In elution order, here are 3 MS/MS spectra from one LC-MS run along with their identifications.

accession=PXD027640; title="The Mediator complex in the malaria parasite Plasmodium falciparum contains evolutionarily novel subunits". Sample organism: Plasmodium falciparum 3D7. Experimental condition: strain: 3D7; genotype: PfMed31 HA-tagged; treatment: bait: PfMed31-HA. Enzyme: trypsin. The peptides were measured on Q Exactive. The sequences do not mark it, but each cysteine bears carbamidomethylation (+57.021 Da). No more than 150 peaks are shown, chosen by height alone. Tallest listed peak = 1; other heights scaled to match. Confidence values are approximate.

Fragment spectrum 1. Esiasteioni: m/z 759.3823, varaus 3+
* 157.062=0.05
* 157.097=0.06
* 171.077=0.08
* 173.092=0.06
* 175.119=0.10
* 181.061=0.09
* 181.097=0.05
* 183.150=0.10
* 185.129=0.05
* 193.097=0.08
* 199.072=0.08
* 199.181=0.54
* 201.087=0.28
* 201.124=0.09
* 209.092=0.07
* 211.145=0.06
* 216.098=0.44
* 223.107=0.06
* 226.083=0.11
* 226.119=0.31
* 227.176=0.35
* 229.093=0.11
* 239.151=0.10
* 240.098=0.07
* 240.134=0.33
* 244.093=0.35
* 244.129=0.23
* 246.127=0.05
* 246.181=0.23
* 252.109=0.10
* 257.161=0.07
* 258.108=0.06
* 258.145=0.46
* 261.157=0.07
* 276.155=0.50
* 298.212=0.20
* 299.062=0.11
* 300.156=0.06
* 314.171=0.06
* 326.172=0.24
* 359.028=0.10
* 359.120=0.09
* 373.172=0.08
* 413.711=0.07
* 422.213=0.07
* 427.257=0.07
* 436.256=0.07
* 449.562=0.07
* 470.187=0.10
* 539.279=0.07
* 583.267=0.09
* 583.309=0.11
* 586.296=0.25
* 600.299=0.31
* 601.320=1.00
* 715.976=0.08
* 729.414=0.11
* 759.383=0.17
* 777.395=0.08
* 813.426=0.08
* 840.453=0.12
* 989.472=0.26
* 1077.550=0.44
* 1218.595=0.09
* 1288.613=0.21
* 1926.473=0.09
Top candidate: NEDKIDKNEIGYQKPLDEK
Match probability: 0.90
Elemental formula: C98H158N26O36; Protein: DNA/RNA-binding protein ALBA2 (ALBA2, Q8IDN4); Protein positions: 141-159; Taxon: Plasmodium falciparum; Order not fixed by the main ion series: N1-E2, K4-I5, D6-K7, N8-I10, G11-Q13, P15-D17, E18-K19
Annotated peaks: 601.320: y5; 276.155: y2; 258.145: y2-H2O; 216.098: a2; 1077.550: y9; 244.093: b2; 600.299: b5; 326.172: int(PLD); 244.129: int(DK); 759.383: precursor³⁺; 840.453: y7-NH3; 226.083: b2-H2O; 729.414: y6; 583.309: y5-H2O; 470.187: b4-NH3; 183.150: int(PL-CO); 583.267: b5-NH3; 359.120: b3; 373.172: y3-H2O; 539.279: y9²⁺; 257.161: int(QK); 422.213: b7²⁺; 211.145: int(PL); 300.156: int(EIG)

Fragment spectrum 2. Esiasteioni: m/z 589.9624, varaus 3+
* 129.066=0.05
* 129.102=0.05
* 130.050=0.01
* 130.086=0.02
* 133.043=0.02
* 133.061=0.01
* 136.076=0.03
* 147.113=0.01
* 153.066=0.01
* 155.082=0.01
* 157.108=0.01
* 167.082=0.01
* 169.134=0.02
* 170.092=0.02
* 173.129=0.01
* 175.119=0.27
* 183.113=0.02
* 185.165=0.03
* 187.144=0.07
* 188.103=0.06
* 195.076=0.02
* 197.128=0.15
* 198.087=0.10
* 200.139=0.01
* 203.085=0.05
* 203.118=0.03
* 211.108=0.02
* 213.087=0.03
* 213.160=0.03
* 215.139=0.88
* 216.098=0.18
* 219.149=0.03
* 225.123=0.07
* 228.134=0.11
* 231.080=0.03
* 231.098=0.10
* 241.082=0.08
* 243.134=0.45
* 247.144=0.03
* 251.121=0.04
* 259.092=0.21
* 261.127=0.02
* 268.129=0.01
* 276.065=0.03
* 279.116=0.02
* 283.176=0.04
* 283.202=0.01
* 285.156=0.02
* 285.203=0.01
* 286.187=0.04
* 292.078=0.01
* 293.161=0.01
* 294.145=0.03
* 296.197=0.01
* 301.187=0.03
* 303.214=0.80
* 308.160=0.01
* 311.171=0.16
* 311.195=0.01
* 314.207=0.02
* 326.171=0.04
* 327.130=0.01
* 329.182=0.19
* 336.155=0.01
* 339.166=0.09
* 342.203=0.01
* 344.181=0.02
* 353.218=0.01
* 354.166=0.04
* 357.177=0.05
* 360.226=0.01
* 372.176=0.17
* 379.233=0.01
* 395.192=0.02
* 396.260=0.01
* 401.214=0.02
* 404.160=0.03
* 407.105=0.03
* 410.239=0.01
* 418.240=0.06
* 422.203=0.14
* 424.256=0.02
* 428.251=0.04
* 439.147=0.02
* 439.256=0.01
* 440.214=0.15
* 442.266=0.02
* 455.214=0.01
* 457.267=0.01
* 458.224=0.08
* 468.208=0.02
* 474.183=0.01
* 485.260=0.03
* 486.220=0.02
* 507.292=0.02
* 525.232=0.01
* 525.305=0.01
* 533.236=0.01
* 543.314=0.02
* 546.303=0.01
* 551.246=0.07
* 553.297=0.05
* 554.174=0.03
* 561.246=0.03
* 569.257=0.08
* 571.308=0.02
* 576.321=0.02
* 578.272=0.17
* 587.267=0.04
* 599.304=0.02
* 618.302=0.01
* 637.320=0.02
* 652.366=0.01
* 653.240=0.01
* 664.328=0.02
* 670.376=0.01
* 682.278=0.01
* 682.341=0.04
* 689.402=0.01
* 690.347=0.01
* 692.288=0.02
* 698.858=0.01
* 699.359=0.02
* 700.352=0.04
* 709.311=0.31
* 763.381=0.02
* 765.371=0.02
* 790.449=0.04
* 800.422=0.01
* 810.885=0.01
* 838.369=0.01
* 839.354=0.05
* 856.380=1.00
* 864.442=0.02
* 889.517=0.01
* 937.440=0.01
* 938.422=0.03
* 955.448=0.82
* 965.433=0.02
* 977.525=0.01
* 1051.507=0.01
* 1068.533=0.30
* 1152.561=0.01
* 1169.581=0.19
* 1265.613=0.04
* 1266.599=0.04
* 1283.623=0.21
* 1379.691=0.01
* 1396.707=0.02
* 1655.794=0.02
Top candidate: IEEINTLVFMCDKR
Match probability: 0.99
Elemental formula: C76H126N20O24S2; Protein: 60S ribosomal protein L23 (PF3D7_1323400, Q8IE82); Protein positions: 124-137; Taxon: Plasmodium falciparum; Order not fixed by the main ion series: I1-E2
Annotated peaks: 856.380: y6; 215.139: a2; 955.448: y7; 303.214: y2; 243.134: b2; 709.311: y5; 1068.533: y8; 175.119: y1; 1283.623: y10; 259.092: int(EE); 1169.581: y9; 329.182: int(INT); 216.098: int(NT); 578.272: y4; 372.176: b3; 311.171: int(INT-H2O); 228.134: int(IN); 198.087: int(NT-H2O); 231.098: int(EE-CO); 339.166: int(EIN-H2O); 458.224: int(EINT); 241.082: int(EE-H2O); 225.123: b2-H2O; 188.103: int(NT-CO); 418.240: y3; 357.177: int(EIN); 839.354: y6-NH3; 682.341: b6-H2O; 428.251: int(NTLV); 251.121: int(FM-CO); 286.187: y2-NH3; 1266.599: y10-NH3; 1265.613: y10-H2O; 354.166: b3-H2O; 700.352: b6; 561.246: y4-NH3; 276.065: int(CD); 938.422: y7-NH3; 485.260: b4; 185.165: int(LV-CO); 219.149: int(VF-CO); 247.144: int(VF); 554.174: int(FMCD); 404.160: int(CDK); 407.105: int(MCD); 213.160: int(LV); 314.207: int(TLV); 692.288: y5-NH3; 486.220: int(EEIN); 571.308: a5; 442.266: int(INTL); 439.147: int(FMC); 401.214: y3-NH3; 279.116: int(FM); 344.181: a3; 133.043: immonium C(cam); 599.304: b5; 1396.707: y11; 763.381: y12²⁺; 1152.561: y9-NH3; 457.267: a4; 292.078: int(MC); 690.347: y11-NH3²⁺; 200.139: int(IN-CO); 360.226: int(LVF); 1051.507: y8-NH3; 1379.691: y11-NH3; 937.440: y7-H2O; 285.203: y2-H2O; 296.197: int(TLV-H2O); 157.108: y1-H2O; 838.369: y6-H2O; 698.858: y11²⁺

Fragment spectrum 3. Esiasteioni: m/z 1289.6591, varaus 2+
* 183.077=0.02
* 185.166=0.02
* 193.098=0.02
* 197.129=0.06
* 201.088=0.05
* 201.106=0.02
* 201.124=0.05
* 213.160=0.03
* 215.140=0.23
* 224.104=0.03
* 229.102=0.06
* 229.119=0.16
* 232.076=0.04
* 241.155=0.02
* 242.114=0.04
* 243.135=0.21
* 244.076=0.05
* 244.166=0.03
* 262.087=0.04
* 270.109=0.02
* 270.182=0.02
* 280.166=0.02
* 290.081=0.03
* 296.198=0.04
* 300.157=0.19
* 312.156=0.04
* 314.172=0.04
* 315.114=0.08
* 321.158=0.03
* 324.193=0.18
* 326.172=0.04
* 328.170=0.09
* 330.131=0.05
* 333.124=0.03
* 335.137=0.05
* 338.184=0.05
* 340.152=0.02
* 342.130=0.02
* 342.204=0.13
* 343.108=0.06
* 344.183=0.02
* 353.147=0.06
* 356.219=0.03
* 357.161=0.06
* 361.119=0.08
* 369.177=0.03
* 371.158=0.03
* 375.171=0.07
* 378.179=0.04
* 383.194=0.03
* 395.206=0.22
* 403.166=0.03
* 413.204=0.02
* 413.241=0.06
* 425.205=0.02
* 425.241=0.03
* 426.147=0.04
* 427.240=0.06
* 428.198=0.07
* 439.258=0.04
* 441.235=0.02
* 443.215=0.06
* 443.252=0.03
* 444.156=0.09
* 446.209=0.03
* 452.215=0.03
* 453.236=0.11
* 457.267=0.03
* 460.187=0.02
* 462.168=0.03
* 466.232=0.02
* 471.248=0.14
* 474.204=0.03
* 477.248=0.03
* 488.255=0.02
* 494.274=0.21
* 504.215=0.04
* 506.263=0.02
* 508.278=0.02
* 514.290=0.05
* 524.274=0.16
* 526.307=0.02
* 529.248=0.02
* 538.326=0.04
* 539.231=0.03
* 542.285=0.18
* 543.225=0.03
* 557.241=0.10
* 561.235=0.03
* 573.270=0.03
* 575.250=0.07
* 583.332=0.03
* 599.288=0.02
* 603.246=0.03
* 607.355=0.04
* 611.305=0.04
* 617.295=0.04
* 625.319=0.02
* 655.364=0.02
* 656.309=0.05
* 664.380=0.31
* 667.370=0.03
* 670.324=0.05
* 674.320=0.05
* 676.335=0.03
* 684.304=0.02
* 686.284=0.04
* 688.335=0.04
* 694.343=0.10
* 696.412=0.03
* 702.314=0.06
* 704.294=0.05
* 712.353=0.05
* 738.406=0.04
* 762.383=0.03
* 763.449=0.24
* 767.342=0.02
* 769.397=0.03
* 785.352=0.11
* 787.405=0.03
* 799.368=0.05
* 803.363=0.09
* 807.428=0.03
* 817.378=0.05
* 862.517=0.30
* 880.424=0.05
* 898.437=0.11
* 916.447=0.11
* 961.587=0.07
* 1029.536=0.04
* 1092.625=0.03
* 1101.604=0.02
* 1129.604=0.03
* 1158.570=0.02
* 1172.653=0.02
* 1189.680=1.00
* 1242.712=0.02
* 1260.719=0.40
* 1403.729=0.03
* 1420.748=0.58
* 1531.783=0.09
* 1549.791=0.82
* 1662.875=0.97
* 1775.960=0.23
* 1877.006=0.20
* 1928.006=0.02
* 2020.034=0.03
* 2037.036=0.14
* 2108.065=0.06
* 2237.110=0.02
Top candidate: EIVEACTIIECAPMVVVGIVGYR
Match probability: 0.99
Elemental formula: C113H188N28O34S3; Protein: 60S ribosomal protein L3 (PF3D7_1027800, Q8IJC6); Protein positions: 71-93; Taxon: Plasmodium falciparum; Order not fixed by the main ion series: E1-I2, Y22-R23
Annotated peaks: 1189.680: y11; 1662.875: y15; 1549.791: y14; 1420.748: y13; 1260.719: y12; 664.380: y6; 862.517: y8; 763.449: y7; 1775.960: y16; 215.140: a2; 395.206: y3; 243.135: b2; 494.274: y4; 1877.006: y17; 300.157: int(VEA); 324.193: b3-H2O; 542.285: b5; 229.119: int(VE); 524.274: b5-H2O; 2037.036: y18; 471.248: b4; 342.204: b3; 453.236: b4-H2O; 916.447: b8; 785.352: b7-H2O; 898.437: b8-H2O; 1531.783: y14-H2O; 328.170: int(PMV); 803.363: b7; 361.119: int(EAC); 315.114: int(ACT-H2O); 375.171: int(CTI); 961.587: y9; 2108.065: y19; 427.240: int(PMVV); 413.241: int(IVEA); 229.102: int(PM); 357.161: int(CTI-H2O); 702.314: b6; 343.108: int(EAC-H2O); 244.076: int(CT-H2O); 201.124: int(VE-CO); 514.290: a5; 674.320: a6; 201.088: int(EA); 338.184: y2; 607.355: y5; 232.076: int(AC); 378.179: y3-NH3; 262.087: int(CT); 1029.536: b9; 462.168: int(EACT); 446.209: int(ACTI); 333.124: int(ACT); 403.166: int(IEC); 477.248: y4-NH3; 1403.729: y13-NH3; 356.219: int(IIE); 474.204: int(IECA); 583.332: int(PMVVVG); 1092.625: y10; 443.252: a4; 321.158: y2-NH3; 457.267: int(TIIE); 290.081: int(EC); 213.160: int(IV); 526.307: int(PMVVV); 684.304: b6-H2O; 460.187: int(VEAC); 1158.570: b10; 183.077: int(EA-H2O); 201.106: int(PM-CO); 185.166: int(IV-CO); 270.182: int(VGI); 1172.653: y11-NH3; 2237.110: y20; 488.255: int(CTII)